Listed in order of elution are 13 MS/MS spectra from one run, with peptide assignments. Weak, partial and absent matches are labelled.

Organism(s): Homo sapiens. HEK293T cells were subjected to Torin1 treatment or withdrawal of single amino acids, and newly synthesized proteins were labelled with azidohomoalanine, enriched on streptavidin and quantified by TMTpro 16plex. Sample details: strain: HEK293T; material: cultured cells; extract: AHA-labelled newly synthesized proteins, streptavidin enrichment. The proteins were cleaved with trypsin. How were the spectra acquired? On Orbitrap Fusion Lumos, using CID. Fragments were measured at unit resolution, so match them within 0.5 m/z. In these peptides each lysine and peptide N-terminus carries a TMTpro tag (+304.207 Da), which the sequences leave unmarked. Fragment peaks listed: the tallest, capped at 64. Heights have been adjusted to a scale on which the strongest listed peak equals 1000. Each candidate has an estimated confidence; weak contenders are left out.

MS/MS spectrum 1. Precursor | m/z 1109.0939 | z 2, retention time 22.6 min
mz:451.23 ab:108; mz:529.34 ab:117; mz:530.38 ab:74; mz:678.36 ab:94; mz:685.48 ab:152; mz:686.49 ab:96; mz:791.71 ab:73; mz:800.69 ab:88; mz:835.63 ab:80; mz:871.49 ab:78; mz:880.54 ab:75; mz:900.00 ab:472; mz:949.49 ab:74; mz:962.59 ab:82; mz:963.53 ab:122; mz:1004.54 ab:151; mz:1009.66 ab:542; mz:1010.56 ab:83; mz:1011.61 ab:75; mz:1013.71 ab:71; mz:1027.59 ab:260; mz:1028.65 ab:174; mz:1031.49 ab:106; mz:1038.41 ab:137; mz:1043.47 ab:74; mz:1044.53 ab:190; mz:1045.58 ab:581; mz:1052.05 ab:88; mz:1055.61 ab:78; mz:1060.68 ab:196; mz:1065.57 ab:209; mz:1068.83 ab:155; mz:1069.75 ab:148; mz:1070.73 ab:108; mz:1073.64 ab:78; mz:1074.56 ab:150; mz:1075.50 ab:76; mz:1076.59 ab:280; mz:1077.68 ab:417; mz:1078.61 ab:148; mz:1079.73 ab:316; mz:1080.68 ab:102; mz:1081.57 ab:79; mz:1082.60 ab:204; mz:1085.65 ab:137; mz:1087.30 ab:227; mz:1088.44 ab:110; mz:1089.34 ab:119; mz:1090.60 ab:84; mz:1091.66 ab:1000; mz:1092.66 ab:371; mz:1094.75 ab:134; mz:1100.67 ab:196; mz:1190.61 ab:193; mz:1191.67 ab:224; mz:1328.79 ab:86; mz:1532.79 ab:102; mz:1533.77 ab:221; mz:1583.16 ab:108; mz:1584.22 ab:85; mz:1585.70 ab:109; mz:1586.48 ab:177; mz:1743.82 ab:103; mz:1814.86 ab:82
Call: DEATAAVIDLNDRPIGSR - probable, 90%
Modifications: only the fixed ones
Formula: C87[13C]7H158N26[15N]2O33
Error: +0.5 ppm
Species: Homo sapiens
Measured neutral mass: 2216.173 Da
Fragment assignments: y5 529.34 | y6 685.48 | y7 800.69 | b7 962.59 | y9 1027.59 | y9 iso1 1028.65 | b9 1190.61 | b12 1532.79

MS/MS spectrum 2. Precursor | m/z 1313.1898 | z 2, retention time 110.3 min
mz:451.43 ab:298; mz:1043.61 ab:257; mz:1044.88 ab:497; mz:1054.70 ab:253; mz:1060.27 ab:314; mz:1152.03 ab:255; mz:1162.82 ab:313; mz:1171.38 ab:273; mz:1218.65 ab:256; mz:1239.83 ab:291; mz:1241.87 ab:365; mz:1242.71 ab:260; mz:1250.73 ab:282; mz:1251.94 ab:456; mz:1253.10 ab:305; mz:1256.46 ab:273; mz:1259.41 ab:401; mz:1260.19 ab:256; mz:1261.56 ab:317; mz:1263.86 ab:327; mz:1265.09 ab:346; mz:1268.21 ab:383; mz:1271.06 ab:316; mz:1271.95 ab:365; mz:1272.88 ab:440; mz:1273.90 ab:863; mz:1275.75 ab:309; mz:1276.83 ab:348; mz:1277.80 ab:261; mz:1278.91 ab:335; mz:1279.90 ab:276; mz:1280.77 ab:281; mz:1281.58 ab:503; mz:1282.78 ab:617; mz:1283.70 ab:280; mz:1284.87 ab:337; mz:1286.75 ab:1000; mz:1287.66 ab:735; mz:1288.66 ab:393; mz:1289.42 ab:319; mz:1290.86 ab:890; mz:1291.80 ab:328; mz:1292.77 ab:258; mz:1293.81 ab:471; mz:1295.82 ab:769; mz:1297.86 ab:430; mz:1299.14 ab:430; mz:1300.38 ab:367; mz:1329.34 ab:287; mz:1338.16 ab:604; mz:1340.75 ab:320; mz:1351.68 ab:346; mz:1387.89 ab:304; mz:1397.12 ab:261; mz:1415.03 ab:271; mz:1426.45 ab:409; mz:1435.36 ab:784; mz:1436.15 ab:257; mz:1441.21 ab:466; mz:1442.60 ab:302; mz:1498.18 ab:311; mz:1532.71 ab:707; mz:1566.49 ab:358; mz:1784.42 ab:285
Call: YFEEGLQDGNDTFALLGK - probable, 90%
Modifications: only the fixed ones
Formula: C107[13C]14H183N23[15N]4O37
Error: +1.2 ppm
Species: Homo sapiens
Measured neutral mass: 2624.365 Da
Fragment assignments: y1 451.43 | b6 1043.61 | b7 1171.38 | y9 1282.78 | y9 iso1 1283.70 | b8 1286.75 | b8 iso1 1287.66

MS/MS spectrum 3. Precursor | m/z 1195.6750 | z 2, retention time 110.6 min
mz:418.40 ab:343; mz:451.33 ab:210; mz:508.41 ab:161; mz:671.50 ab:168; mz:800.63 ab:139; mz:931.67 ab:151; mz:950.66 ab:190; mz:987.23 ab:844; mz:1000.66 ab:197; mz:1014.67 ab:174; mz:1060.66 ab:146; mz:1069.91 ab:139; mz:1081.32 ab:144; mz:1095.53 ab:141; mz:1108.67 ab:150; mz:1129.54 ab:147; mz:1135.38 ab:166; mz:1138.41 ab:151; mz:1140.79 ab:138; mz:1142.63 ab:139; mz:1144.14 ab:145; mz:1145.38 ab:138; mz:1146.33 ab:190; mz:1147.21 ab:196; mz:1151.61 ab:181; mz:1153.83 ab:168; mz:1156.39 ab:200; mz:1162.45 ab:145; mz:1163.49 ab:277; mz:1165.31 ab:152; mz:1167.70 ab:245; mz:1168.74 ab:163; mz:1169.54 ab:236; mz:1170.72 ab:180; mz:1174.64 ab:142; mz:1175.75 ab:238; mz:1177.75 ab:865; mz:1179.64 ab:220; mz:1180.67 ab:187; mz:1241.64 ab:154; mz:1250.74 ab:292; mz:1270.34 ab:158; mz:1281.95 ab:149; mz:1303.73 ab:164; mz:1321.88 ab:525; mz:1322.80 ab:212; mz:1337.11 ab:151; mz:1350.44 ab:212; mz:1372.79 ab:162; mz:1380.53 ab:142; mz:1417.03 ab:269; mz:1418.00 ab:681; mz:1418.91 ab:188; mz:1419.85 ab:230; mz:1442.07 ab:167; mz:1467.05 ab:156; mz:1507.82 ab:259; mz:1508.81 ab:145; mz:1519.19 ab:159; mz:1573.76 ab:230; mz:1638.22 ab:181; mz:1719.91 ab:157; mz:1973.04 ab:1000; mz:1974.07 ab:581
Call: LPGPTLWASYSLEYGK - probable, 90%
Modifications: only the fixed ones
Formula: C101[13C]14H174N20[15N]4O30
Error: +7.3 ppm
Species: Homo sapiens
Measured neutral mass: 2389.335 Da
Fragment assignments: b1 418.40 | y1 451.33 | y2 508.41 | y3 671.50 | y4 800.63 | y15²⁺ 987.23 | y6 1000.66 | b8 1140.79 | y8 1250.74 | y9-H2O 1303.73 | y9 1321.88 | y9 iso1 1322.80 | b10-H2O 1372.79 | y10 1507.82 | y10 iso1 1508.81 | b13 1719.91 | y15 1973.04 | y15 iso1 1974.07

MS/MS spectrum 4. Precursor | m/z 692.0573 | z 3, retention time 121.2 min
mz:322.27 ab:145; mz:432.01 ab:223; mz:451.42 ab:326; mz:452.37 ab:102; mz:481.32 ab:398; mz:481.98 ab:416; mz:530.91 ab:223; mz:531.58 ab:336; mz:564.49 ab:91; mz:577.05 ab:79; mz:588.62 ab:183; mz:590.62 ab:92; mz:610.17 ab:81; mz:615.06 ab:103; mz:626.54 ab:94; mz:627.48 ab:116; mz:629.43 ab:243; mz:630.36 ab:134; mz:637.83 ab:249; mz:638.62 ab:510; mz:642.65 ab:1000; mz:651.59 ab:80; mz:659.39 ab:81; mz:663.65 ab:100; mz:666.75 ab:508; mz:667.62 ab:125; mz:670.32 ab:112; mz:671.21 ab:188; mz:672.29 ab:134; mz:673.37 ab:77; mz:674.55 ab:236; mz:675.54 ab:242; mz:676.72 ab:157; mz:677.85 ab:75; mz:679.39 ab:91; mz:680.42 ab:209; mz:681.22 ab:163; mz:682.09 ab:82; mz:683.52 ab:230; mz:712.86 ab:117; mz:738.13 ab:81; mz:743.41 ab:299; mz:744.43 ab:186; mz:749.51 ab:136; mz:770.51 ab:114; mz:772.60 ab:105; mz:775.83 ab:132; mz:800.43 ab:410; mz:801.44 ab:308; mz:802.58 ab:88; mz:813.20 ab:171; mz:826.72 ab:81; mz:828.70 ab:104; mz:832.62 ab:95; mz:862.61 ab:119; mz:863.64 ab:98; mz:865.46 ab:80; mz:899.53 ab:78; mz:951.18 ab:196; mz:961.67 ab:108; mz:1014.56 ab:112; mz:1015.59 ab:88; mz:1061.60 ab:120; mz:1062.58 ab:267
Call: MLSLLVVDVGNPEEVR - probable, 90%
Modifications: only the fixed ones
Formula: C85[13C]7H157N21[15N]2O28S
Error: +1.7 ppm
Species: Homo sapiens
Measured neutral mass: 2073.150 Da
Fragment assignments: b6²⁺ 481.32 | b8²⁺ 588.62 | y5 629.43 | y5 iso1 630.36 | b9²⁺ 637.83 | y12²⁺ 663.65 | b10²⁺ 666.75 | y6 743.41 | y6 iso1 744.43 | b4 749.51 | y7 800.43 | b5 862.61 | y8 899.53 | b6 961.67 | y9 1014.56 | y9 iso1 1015.59

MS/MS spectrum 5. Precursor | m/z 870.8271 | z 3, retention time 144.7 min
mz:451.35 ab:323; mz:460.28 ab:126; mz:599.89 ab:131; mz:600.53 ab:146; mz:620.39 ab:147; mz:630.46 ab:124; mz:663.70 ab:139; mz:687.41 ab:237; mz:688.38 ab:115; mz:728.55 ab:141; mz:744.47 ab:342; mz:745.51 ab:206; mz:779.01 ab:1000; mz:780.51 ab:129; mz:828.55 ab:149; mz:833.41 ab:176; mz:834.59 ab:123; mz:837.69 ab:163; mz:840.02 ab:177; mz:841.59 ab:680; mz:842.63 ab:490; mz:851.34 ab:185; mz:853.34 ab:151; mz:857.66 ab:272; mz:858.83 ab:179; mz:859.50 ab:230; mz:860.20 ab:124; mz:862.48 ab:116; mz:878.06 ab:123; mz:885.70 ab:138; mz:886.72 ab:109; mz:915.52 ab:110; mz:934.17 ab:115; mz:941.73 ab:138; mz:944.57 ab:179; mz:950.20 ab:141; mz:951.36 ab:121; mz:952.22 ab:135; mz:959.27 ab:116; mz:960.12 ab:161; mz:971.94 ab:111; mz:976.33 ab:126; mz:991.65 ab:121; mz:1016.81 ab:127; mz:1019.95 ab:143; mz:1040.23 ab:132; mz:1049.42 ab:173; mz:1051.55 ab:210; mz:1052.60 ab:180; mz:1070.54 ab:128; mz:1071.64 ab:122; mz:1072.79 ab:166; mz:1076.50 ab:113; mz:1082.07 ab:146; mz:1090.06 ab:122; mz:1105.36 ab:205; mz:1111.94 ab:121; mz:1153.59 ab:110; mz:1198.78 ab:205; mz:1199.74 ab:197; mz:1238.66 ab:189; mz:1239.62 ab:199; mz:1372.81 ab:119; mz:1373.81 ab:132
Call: PVGGLLPLFSSPAGGVLGGGLGGGGGR - confident, 99%
Modifications: only the fixed ones
Formula: C111[13C]7H193N31[15N]2O33
Error: -0.7 ppm
Species: Homo sapiens
Measured neutral mass: 2609.459 Da
Fragment assignments: y6 460.28 | y8 630.46 | y17²⁺ 663.70 | y9 687.41 | y9 iso1 688.38 | b5 728.55 | y10 744.47 | y10 iso1 745.51 | y19²⁺ 780.51 | b6 841.59 | y21²⁺ 885.70 | b17²⁺ 934.17 | y14 1070.54 | y26²⁺ 1105.36 | b9 1198.78 | y16 1238.66 | b11 1372.81

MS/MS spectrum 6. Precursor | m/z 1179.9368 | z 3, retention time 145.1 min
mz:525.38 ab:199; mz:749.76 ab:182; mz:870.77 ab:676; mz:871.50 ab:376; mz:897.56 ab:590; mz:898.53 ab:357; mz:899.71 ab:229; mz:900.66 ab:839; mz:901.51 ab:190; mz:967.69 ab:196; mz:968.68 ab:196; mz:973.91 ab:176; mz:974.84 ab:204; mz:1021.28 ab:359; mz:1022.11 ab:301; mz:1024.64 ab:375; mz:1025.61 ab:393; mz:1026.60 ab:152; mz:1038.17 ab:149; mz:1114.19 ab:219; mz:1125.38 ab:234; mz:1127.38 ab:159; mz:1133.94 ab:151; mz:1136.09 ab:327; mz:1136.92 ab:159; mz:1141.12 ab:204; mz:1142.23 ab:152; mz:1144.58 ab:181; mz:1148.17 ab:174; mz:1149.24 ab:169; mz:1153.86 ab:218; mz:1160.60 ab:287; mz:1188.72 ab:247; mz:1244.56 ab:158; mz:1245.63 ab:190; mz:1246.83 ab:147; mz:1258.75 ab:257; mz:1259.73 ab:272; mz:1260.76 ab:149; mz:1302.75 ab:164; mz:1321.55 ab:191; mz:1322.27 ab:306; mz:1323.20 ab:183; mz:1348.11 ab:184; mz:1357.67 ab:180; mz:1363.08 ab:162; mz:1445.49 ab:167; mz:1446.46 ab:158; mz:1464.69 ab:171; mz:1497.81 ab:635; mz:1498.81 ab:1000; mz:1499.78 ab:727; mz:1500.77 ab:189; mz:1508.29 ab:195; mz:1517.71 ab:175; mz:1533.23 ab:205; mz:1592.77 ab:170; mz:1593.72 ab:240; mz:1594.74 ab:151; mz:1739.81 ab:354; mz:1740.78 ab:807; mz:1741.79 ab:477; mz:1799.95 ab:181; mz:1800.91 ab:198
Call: GYPGFAPSYGYQFPGFPAAAYGPVAAAAVAAAR - probable, 90%
Modifications: only the fixed ones
Formula: C163[13C]7H238N38[15N]2O43
Error: +1.2 ppm
Species: Homo sapiens
Measured neutral mass: 3536.789 Da
Fragment assignments: b2 525.38 | y17²⁺ 749.76 | b6 897.56 | b6 iso1 898.53 | y11 967.69 | y21²⁺ 973.91 | b16²⁺ 1021.28 | y12 1024.64 | b9 1244.56 | y14 1258.75 | y27²⁺ 1321.55 | b11 1464.69 | y17 1497.81 | b12 1592.77 | b13 1739.81

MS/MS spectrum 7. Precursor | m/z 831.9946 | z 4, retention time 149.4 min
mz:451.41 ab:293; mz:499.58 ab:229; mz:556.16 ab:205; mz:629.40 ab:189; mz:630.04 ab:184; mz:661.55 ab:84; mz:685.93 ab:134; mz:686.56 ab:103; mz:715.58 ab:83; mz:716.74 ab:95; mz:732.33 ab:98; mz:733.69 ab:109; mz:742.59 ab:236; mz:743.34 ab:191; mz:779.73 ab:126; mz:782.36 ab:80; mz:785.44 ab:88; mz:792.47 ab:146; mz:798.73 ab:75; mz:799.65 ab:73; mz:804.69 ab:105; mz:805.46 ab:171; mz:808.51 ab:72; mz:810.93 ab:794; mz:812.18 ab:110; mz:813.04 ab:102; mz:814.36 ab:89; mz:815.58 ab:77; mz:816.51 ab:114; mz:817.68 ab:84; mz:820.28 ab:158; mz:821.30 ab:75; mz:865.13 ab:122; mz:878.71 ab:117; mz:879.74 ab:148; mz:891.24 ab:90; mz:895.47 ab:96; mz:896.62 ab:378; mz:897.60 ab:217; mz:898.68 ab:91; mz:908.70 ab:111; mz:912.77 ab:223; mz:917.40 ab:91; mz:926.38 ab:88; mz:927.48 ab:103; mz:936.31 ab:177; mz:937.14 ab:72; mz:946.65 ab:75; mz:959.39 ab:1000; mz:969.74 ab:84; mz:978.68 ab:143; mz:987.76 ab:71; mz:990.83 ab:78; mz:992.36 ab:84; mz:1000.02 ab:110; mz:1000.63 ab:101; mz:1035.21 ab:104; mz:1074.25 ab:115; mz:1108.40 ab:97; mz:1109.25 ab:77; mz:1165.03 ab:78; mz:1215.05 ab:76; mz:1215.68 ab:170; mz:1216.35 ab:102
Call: TIITYPWFQNSSVILFLNKK - confident, 99%
Modifications: only the fixed ones
Formula: C141[13C]21H253N29[15N]6O38
Error: +0.8 ppm
Measured neutral mass: 3323.949 Da
Fragment assignments: y1 451.41 | y3²⁺ 499.58 | y15³⁺ 810.93 | y16³⁺ 865.13 | b5 896.62 | b5 iso1 897.60 | y11²⁺ or y18³⁺ 936.31 | y12²⁺ 1000.02 | b16²⁺ 1108.40 | b17²⁺ 1165.03 | y15²⁺ 1215.68

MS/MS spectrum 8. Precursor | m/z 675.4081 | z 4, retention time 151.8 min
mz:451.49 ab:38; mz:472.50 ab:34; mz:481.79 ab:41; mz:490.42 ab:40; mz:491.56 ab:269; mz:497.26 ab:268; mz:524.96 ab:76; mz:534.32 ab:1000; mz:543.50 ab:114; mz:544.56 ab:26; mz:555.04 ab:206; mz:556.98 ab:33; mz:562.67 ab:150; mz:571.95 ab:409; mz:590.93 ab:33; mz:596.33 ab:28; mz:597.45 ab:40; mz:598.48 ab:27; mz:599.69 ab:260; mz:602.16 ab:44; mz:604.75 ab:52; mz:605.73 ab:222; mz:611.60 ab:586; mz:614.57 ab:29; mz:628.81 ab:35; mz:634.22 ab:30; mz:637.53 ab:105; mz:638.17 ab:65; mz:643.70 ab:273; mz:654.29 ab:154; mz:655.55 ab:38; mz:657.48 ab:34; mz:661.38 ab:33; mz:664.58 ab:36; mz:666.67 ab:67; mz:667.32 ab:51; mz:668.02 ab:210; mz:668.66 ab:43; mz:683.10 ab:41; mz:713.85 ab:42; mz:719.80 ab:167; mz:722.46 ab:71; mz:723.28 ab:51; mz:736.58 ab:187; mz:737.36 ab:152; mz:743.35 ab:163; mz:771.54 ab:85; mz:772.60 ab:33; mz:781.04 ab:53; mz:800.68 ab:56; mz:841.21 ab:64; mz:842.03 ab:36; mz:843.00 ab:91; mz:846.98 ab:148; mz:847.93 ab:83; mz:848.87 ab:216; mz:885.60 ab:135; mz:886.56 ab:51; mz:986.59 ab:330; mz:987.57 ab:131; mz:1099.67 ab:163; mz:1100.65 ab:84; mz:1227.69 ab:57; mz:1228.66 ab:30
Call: KLEEIIHQITNVEALIAR - confident, 99%
Modifications: only the fixed ones
Formula: C109[13C]14H210N28[15N]4O34
Error: -0.2 ppm
Species: Homo sapiens
Measured neutral mass: 2697.603 Da
Fragment assignments: y4 472.50 | y5 543.50 | y5 iso1 544.56 | b4²⁺ 555.04 | b9³⁺ 571.95 | b5²⁺ 611.60 | y11²⁺ 614.57 | b11³⁺ 643.70 | b6²⁺ 668.02 | y12²⁺ 683.10 | b13³⁺ 719.80 | b7²⁺ 736.58 | b14³⁺ 743.35 | y7 771.54 | y7 iso1 772.60 | y8 885.60 | y8 iso1 886.56 | y9 986.59 | y9 iso1 987.57 | y10 1099.67 | y10 iso1 1100.65 | y11 1227.69 | y11 iso1 1228.66

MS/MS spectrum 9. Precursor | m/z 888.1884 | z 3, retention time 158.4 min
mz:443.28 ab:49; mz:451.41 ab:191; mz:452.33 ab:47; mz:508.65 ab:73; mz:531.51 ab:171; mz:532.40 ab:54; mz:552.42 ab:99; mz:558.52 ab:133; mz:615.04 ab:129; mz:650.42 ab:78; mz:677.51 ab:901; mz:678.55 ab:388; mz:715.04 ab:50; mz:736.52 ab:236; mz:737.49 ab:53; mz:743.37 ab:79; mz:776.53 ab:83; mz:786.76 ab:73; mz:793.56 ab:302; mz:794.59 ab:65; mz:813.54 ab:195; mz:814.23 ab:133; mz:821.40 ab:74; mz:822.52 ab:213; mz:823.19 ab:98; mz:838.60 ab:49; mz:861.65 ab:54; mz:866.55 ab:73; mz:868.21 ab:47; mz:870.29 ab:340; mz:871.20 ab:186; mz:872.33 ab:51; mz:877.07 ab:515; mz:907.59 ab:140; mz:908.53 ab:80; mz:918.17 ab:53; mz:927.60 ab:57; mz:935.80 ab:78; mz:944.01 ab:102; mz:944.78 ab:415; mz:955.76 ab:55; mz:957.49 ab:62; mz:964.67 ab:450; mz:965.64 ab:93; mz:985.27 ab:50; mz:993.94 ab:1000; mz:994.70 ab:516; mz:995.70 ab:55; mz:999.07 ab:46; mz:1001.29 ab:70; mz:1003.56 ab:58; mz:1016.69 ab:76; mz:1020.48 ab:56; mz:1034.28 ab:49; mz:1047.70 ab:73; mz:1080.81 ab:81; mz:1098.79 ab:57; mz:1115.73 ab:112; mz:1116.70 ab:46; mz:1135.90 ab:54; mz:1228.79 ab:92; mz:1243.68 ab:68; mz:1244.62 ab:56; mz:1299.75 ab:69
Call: ILPPGLLAYLESSDLVPEK - possible, 60%
Measured neutral mass: 2661.543 Da
Fragment assignments: y1 451.41 | y1 iso1 452.33 | b2 531.51 | b2 iso1 532.40 | y3 677.51 | y4 776.53 | b12²⁺ 786.76 | b15²⁺ 944.01 | b16²⁺ 993.94

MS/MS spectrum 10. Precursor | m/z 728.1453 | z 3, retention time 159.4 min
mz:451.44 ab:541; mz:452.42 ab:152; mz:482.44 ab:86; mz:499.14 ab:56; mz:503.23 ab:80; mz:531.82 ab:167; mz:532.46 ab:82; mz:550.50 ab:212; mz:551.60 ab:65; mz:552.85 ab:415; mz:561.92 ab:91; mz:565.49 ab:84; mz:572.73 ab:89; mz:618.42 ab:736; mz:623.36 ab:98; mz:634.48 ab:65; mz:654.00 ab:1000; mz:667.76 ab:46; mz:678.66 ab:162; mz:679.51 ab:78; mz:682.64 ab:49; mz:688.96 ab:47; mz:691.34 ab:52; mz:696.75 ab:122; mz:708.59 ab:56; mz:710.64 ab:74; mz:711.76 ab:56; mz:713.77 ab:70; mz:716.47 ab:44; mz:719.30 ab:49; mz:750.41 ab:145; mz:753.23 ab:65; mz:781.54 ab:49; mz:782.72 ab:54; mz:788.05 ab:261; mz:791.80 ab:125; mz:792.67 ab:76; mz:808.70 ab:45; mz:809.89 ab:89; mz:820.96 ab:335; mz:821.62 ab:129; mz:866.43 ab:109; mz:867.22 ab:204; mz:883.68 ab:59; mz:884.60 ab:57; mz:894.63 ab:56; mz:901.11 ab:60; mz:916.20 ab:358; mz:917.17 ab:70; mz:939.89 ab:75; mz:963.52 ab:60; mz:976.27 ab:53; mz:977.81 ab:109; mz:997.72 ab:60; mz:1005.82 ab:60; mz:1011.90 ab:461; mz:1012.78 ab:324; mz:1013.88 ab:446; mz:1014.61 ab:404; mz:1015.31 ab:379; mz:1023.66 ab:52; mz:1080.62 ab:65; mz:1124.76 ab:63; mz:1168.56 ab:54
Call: FLLLFTFLKK - probable, 90%
Modifications: only the fixed ones
Formula: C91[13C]21H179N15[15N]6O21
Error: +1.4 ppm
Species: Homo sapiens
Measured neutral mass: 2181.414 Da
Fragment assignments: y1 451.44 | b2 565.49 | y4²⁺ 572.73 | y5²⁺ 623.36 | b3 678.66 | b3 iso1 679.51 | y6²⁺ 696.75 | y7²⁺ 753.23 | b4 791.80 | b4 iso1 792.67 | y8²⁺ 809.89 | y9²⁺ 866.43 | y2 883.68

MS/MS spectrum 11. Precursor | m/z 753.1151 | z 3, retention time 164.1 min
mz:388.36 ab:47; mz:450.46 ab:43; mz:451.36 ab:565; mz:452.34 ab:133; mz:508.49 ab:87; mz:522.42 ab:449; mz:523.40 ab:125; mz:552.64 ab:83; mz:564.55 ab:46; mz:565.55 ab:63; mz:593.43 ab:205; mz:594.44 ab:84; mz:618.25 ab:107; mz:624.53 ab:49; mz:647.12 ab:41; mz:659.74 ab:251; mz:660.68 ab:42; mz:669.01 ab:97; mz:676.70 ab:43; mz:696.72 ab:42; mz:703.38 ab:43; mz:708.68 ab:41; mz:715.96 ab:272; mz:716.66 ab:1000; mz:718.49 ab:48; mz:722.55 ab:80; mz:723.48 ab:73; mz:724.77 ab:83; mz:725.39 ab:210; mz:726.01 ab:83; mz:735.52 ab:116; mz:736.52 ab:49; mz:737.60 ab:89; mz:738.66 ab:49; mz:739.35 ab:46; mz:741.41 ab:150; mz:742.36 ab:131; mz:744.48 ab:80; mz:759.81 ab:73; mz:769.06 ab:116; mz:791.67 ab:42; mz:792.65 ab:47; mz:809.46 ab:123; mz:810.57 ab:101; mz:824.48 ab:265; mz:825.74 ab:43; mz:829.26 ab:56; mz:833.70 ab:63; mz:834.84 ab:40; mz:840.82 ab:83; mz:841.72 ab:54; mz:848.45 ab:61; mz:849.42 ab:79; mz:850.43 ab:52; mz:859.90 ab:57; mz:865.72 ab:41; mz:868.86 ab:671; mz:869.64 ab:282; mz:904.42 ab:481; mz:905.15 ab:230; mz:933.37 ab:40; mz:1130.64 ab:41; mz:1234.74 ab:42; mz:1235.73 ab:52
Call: LGALLDSFITISEAAK - probable, 90%
Modifications: only the fixed ones
Formula: C91[13C]14H175N19[15N]4O30
Error: +0.4 ppm
Species: Homo sapiens
Measured neutral mass: 2256.323 Da
Fragment assignments: y1 451.36 | y1 iso1 452.34 | y2 522.42 | y2 iso1 523.40 | b8-H2O²⁺ 552.64 | y3 593.43 | y3 iso1 594.44 | b9²⁺ 618.25 | b11-H2O²⁺ 715.96 | y4 722.55 | b11²⁺ 725.39 | y5 809.46 | b14²⁺ 868.86 | b15²⁺ 904.42 | b9 1234.74

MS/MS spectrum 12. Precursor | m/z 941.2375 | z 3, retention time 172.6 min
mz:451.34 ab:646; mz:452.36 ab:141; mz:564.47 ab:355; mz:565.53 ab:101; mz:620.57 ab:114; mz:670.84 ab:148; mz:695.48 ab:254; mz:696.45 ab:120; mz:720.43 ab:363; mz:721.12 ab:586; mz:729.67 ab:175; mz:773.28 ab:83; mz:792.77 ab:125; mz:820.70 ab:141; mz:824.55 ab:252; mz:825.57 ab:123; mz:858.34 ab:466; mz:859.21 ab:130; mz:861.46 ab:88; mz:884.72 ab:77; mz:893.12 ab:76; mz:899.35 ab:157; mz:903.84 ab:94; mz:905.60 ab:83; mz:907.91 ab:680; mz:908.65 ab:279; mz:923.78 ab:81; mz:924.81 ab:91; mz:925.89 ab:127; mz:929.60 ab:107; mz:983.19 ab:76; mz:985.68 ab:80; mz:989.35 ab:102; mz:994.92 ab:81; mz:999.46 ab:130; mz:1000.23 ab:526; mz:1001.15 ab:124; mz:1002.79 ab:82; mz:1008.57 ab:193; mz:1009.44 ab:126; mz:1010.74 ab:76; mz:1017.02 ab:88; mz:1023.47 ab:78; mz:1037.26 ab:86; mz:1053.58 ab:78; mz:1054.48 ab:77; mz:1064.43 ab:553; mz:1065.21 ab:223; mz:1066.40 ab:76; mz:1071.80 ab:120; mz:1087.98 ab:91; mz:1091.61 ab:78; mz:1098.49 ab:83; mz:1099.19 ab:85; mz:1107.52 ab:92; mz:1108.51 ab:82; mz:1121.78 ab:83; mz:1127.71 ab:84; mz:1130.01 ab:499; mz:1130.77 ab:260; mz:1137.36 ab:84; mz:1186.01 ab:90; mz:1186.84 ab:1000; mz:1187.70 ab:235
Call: IIPAIATTTATVSGLVALEMIK - probable, 90%
Modifications: only the fixed ones
Formula: C116[13C]14H227N25[15N]4O36S
Error: +0.4 ppm
Species: Homo sapiens
Measured neutral mass: 2820.691 Da
Fragment assignments: y1 451.34 | y1 iso1 452.36 | y2 564.47 | y2 iso1 565.53 | y3 695.48 | y3 iso1 696.45 | b12-H2O²⁺ 720.43 | b12²⁺ 729.67 | b13²⁺ 773.28 | y4 824.55 | y4 iso1 825.57 | b15²⁺ 858.34 | b16²⁺ 907.91 | y6 1008.57 | y6 iso1 1009.44 | b19²⁺ 1064.43 | b20²⁺ 1130.01

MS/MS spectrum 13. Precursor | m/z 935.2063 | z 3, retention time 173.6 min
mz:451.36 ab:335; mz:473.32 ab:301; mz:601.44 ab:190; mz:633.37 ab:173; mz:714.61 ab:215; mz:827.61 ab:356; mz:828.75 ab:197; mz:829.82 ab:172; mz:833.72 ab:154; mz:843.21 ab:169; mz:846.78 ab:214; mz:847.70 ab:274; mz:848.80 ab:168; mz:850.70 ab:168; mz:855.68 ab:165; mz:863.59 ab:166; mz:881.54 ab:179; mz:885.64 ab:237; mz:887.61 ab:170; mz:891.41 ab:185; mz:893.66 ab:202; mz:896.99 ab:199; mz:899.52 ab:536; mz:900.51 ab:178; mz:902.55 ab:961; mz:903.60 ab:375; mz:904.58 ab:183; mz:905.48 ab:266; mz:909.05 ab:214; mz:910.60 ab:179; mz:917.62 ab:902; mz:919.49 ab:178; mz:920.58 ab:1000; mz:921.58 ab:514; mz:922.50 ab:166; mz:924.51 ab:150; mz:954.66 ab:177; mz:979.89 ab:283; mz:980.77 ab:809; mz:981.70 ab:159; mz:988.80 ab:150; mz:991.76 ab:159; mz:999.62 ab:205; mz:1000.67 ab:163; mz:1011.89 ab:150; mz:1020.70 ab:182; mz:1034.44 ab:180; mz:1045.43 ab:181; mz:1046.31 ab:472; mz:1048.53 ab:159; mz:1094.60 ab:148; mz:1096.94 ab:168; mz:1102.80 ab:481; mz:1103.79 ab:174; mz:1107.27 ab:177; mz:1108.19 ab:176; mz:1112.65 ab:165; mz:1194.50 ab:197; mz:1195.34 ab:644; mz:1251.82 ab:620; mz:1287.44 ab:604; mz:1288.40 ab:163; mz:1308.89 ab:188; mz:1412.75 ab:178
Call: QTSSLVPPYLGMILTALLQGLAGR - probable, 90%
Modifications: only the fixed ones
Formula: C121[13C]7H216N30[15N]2O35S
Error: -1.1 ppm
Species: Homo sapiens
Measured neutral mass: 2802.597 Da
Fragment assignments: y5 473.32 | y6 601.44 | y7 714.61 | y8 827.61 | y8 iso1 828.75 | b13²⁺ 846.78 | y9-NH3 881.54 | b6-H2O 902.55 | b6-H2O iso1 903.60 | b6 920.58 | b6 iso1 921.58 | y10 999.62 | y10 iso1 1000.67 | y20²⁺ 1048.53 | y11 1112.65